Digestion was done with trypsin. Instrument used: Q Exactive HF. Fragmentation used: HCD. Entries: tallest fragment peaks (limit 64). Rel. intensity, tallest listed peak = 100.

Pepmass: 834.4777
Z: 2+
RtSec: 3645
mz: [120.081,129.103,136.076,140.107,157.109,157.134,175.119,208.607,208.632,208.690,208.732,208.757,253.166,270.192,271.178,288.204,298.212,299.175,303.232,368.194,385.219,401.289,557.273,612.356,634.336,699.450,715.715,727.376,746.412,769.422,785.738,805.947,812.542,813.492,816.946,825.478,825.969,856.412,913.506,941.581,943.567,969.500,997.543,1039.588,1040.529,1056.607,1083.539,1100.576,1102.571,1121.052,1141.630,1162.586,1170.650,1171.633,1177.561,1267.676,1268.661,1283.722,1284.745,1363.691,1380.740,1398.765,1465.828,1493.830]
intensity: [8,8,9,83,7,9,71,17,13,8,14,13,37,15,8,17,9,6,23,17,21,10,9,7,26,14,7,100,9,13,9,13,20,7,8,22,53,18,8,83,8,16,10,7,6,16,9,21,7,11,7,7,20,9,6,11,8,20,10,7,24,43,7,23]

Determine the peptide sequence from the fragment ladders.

The precursor's neutral mass is 1666.941 Da, given m/z 834.4777 and charge 2+.

Here is the y series, read from the C-terminus and starting from water plus a proton (19.018):
y1 175.119: +156.101 = R
y2 288.204: +113.085 = L/I
y3 401.289: +113.085 = L/I
y(n) 699.450: +298.161 = a gap, not read here
y(n) 812.542: +113.092 = L/I
y(n) 941.581: +129.039 = E
y(n) 1056.607: +115.026 = D
y(n) 1170.650: +114.043 = N
y(n) 1283.722: +113.072 = L/I
y(n) 1398.765: +115.043 = D
Remainder from the last y ion to MH+: 269.18 = a mass that would fit L/I + R

b series from the N-terminal end, starting value H+ (1.007):
b2 270.192: +269.185 = a mass that would fit L/I + R
b3 385.219: +115.027 = D
b5 612.356: +227.137 = a mass that would fit A + R, or L/I + N, or Q + V
b6 727.376: +115.020 = D
b7 856.412: +129.036 = E
b8 969.500: +113.088 = L/I
b9 1083.539: +114.039 = N
b(n) 1267.676: +184.137 = a mass that would fit A + L/I
b(n) 1493.830: +226.154 = maybe L/I + L/I
Subtract the last b ion from the whole peptide (MH+, less water): 156.11 = R

Result: <269.185>DLNDELN<184.137>LLR, incomplete where a mass is shown. Mass does not tell L from I, so L stands for either.

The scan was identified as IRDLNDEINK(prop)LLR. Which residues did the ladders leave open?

IR accounts for the 269.185 gap (calc. 269.185).
K(prop) accounts for the 184.137 gap (calc. 184.121).
The whole peptide comes to 1666.937 Da, against 1666.941 measured.

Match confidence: probable
Explained peaks: y1-H2O at 157.109, y1 at 175.119, b2-NH3 at 253.166, b2 at 270.192, y2-NH3 at 271.178, y2 at 288.204, internal-K(prop)L at 298.212, b3-NH3 at 368.194, b3 at 385.219, y3 at 401.289, b5 at 612.356, b10++ at 634.336, y5 at 699.450, b6 at 727.376, y12-NH3++ at 769.422, y6 at 812.542, prec-H2O++ at 825.478, prec-NH3++ at 825.969, b7 at 856.412, y7 at 941.581, b8 at 969.500, y8-NH3 at 1039.588, y8 at 1056.607, b9 at 1083.539, y9 at 1170.650, b10 at 1267.676, y10 at 1283.722, b11 at 1380.740, y11 at 1398.765, b12 at 1493.830